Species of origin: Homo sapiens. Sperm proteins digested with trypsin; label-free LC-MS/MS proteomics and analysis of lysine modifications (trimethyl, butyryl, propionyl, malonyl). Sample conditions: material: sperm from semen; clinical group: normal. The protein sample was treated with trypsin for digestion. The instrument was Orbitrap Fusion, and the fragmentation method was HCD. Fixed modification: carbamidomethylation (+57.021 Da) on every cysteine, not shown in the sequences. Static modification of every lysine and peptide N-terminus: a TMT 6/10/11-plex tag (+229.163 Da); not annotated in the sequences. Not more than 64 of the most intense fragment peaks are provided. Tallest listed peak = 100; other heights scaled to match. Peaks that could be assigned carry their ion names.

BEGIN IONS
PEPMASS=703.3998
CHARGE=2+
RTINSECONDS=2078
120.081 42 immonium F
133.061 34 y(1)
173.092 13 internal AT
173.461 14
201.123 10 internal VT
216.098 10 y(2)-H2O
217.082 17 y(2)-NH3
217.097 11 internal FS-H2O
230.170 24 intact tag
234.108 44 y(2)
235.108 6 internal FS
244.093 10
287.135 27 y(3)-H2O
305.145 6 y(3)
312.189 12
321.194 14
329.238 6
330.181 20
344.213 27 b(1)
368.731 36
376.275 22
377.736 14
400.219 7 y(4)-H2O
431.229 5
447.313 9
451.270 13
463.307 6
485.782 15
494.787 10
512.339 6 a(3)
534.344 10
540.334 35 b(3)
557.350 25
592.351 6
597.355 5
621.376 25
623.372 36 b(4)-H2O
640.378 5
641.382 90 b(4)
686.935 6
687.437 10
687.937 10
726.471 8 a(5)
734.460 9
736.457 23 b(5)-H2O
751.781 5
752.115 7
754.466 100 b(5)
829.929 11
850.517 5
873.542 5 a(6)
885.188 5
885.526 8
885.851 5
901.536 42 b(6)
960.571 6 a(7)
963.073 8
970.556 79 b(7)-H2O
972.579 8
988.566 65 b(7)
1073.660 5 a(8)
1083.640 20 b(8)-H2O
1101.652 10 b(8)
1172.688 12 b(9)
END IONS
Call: NPVTIFSLATN (prob. 99%)
Chemical formula: C61[13C]4H105N14[15N]O19
Monoisotopic mass: 1404.7816 Da
Precursor error: +2.5 ppm
Explained intensity: 69%
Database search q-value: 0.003
Termini: one end was not made by the enzyme
Order not fixed by the main ion series: P2-V3